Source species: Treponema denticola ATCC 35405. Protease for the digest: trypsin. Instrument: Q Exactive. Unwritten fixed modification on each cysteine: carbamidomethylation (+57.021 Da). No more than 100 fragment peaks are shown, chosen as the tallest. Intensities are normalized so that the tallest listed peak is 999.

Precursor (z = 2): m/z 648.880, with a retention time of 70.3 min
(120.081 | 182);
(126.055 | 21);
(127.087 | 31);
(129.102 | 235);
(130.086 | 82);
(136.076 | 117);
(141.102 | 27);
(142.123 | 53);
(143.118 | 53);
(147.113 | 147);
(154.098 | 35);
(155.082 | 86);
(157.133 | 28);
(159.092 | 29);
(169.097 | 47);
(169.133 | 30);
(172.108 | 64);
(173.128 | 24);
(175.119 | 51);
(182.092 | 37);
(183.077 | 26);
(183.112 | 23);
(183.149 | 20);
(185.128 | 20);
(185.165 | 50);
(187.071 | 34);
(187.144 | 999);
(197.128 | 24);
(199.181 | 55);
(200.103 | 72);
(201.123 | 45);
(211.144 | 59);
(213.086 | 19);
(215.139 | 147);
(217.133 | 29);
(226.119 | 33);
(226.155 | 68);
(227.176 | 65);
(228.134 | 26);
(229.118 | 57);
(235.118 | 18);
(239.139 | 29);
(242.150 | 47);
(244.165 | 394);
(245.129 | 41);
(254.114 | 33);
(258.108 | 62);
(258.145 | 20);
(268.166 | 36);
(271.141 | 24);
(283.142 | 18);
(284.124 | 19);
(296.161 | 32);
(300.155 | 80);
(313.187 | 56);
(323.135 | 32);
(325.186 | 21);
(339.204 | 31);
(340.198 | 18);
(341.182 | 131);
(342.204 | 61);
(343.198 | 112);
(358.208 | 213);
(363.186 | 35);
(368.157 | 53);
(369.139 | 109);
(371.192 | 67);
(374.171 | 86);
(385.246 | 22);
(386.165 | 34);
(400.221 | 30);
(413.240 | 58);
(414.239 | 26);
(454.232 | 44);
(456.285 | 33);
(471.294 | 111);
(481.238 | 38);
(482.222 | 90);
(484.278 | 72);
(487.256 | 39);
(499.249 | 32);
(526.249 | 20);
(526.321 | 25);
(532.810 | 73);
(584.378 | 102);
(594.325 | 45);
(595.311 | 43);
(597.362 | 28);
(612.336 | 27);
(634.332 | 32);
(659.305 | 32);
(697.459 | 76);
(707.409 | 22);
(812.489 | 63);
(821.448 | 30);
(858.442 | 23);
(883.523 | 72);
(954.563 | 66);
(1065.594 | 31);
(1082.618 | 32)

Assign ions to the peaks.
y1 +K	147.113
y2 +P	244.165
y3 +N	358.208
y4 +L	471.294
y5 +L	584.378
y6 +L	697.459
y7 +D	812.489
y8 +A	883.523
y9 +A	954.563
y10 +Q	1082.618
b2 +TI	215.139
b3 +Q	343.198
b4 +A	414.239
y1-H2O	129.102
y1-NH3	130.086
y2-H2O	226.155
y3-H2O	340.198
y3-NH3	341.182
y10-NH3	1065.594
y10-H2O(2+)	532.810
b2-H2O	197.128
b3-H2O	325.186
a2	187.144
int. QA-CO	172.108
int. AD	187.071
int. LL-CO	199.181
int. QA	200.103
int. DL-CO	201.123
int. LL	227.176
int. LN	228.134
int. DL	229.118
int. IQ	242.150
int. AAD	258.108
int. QAA	271.141
int. ADL	300.155
int. IQA	313.187
int. DLL	342.204
int. AADL	371.192
int. QAAD	386.165
int. ADLL	413.240

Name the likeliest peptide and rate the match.
* TIQAADLLLNPK (very strong)

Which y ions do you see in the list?
y1, y2, y3, y4, y5, y6, y7, y8, y9 and y10.